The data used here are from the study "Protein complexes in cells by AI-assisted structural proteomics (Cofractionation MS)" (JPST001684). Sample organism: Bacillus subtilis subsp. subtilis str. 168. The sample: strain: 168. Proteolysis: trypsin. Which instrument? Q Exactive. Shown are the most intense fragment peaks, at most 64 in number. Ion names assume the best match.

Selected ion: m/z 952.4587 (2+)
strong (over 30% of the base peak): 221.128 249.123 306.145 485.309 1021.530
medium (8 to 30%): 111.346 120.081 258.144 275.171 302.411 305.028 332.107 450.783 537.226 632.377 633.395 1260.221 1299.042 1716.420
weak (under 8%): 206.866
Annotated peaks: 275.17 y(2) | 485.31 y(4) | 632.38 y(5) | 1021.53 y(8) | 249.12 b(2) | 306.15 b(3) | 258.14 y(2)-NH3 | 221.13 a(2) | 332.11 internal SED | 120.08 immonium F
Proposed sequence: TFGFSEDVPYEFPIQK - 90%
Mods: none | Share of listed intensity explained: 82% | Bond coverage: 6 of 15 | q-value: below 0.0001 | Residues the ladder does not order: T1-F2, F4-V8, P9-E11, P13-I14, Q15-K16